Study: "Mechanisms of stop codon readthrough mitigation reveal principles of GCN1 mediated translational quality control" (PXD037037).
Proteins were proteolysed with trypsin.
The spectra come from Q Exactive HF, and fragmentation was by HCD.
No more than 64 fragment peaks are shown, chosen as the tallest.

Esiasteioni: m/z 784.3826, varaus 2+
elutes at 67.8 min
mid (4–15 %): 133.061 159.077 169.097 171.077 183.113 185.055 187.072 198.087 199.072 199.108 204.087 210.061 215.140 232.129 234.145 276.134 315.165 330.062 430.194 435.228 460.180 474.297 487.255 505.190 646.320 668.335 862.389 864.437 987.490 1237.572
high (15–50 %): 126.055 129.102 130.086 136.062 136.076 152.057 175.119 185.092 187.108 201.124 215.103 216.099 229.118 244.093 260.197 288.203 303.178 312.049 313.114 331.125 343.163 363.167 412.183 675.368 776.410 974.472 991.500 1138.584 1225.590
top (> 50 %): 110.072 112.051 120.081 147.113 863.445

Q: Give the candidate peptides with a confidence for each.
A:
1. VDQSFQSTSNDVIK: 0.99

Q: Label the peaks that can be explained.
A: 863.45 [y8], 147.11 [y1], 120.08 [immonium F], 129.10 [y1-H2O], 130.09 [y1-NH3], 343.16 [b3], 260.20 [y2], 215.10 [b2], 974.47 [y9-NH3], 1138.58 [y10], 776.41 [y7], 991.50 [y9], 412.18 [b4-H2O], 675.37 [y6], 1225.59 [y11], 187.11 [a2], 363.17 [QSF internal], 313.11 [DQS-H2O internal], 331.13 [DQS internal], 315.17 [a3], 474.30 [y4], 487.26 [y9-H2O^2+], 668.34 [y12-H2O^2+], 430.19 [b4]

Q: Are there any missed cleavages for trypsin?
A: Zero missed sites.